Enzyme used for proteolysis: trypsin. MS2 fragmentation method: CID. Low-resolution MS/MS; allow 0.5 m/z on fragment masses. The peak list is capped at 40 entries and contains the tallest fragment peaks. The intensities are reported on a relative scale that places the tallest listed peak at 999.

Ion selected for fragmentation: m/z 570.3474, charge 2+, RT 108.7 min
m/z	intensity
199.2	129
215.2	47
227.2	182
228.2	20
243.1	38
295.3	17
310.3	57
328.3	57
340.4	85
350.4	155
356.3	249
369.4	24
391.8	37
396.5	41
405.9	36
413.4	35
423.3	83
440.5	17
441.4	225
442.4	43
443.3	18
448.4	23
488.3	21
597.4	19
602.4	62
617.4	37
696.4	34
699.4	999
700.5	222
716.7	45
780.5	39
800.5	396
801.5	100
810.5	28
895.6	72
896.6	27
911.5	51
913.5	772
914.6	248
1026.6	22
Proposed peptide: IILTPGPLGMK
ID confidence: near certain, 99%
Other candidates: none
Modifications: none
Precursor error: +1.6 ppm
Share of listed intensity explained: 81%
Bond coverage: 6 of 10
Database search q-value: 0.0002
Neutral mass: 1138.680 Da
Order not fixed by the main ion series: G6-P7, L8-K11
Marked peaks: 199.2 is a2; 227.2 is b2; 340.4 is b3; 350.4 is y7^2; 391.8 is y8-H2O^2; 413.4 is a4; 423.3 is b4-H2O; 441.4 is b4; 442.4 is b4+i; 448.4 is y4; 602.4 is y6; 699.4 is y7; 700.5 is y7+i; 800.5 is y8; 801.5 is y8+i; 895.6 is y9-H2O; 913.5 is y9; 914.6 is y9+i; 1026.6 is y10